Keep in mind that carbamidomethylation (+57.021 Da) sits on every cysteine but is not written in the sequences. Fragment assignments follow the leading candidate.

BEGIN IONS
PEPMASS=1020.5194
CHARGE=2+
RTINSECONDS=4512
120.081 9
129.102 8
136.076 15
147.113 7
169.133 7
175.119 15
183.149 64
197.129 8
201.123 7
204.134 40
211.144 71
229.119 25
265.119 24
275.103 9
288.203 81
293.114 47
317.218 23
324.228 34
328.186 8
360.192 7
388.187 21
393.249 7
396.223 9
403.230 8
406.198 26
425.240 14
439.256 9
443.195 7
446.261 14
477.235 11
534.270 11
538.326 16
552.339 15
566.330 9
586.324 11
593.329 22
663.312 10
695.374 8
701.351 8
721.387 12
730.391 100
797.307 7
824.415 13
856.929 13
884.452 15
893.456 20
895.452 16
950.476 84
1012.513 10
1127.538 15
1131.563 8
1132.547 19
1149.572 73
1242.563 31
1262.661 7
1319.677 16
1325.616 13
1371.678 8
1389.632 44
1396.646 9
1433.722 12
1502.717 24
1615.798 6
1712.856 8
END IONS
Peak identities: 147.11 y(1) +K; 204.13 y(2) +G; 317.22 y(3) +I; 446.26 y(4) +E; 593.33 y(5) +F; 721.39 y(6) +Q; 884.45 y(7) +Y; 1012.51 y(8) +Q; 1127.54 y(9) +D; 1242.56 y(10) +D; 1389.63 y(11) +F; 1502.72 y(12) +L; 1615.80 y(13) +L; 1712.86 y(14) +P; 856.93 y(14)^2+; 229.12 b(2) +LD; 328.19 b(3) +V; 425.24 b(4) +P; 538.33 b(5) +L; 129.10 y(1)-H2O; 201.12 a(2); 324.23 internal PLL; 586.32 internal PLLFD; 701.35 internal PLLFDD; 120.08 imm. F; 136.08 imm. Y
Possible identities:
#1 LDVPLLFDDQYQFEIGK (firm)
Modifications: none; Molecular formula: C96H142N20O29; Precursor error: -0.4 ppm; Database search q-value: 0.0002; Neutral mass: 2039.024 Da

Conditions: The protease here was trypsin. The peptide ions were fragmented by HCD; the mass spectrometer was Orbitrap Exploris 480.